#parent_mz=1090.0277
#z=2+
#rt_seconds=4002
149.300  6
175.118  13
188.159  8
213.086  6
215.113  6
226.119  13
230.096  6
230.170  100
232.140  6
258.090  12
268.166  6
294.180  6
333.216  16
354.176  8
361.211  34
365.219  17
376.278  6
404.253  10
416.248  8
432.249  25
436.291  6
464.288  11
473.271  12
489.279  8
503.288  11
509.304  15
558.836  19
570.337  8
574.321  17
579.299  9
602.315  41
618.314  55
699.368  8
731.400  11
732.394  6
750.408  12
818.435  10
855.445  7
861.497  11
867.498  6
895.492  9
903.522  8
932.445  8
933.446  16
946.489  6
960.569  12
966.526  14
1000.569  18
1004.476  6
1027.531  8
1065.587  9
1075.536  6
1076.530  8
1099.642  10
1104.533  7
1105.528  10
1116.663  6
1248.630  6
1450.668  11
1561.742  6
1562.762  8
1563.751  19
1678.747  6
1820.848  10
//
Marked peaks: [(175.118, "y1 +R"), (232.140, "y2 +G"), (489.279, "y5 +TGV"), (932.445, "y8 +PC[+57.0215]W"), (1104.533, "y10 +TA"), (1561.742, "y14"), (361.211, "b1 +[+229.1629]-M"), (432.249, "b2 +A"), (503.288, "b3 +A"), (618.314, "b4 +D"), (731.400, "b5 +L"), (818.435, "b6 +S"), (946.489, "b7 +Q"), (1075.536, "b8 +E"), (215.113, "y2-NH3"), (333.216, "a1"), (404.253, "a2"), (230.170, "intact tag")]
Rank 1: [+229.1629]-MAADLSQETAPC[+57.0215]WTGVGR
Match confidence: very high, 99%
Elemental formula: C89[13C]4H148N25[15N]O30S2 | Precursor mass error: +0.4 ppm | Cleavages seen: 12 of 17 | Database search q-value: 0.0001 | Protein: Glypican-2 (Gpc2, Q8BKV1) | Position in protein: 418-435 | Organism: Mus musculus

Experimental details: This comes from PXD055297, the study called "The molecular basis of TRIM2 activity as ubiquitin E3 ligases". The study covers Homo sapiens and Mus musculus. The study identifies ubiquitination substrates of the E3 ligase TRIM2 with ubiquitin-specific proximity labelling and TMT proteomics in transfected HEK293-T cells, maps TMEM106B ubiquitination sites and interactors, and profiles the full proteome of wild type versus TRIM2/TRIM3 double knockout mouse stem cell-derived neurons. Sample details: method: TMT isobaric labelling, high pH reversed-phase fractionation, nanoLC-MS/MS DDA; fraction: fraction 11. Protein digestion was performed with trypsin. Fragmentation was done with HCD.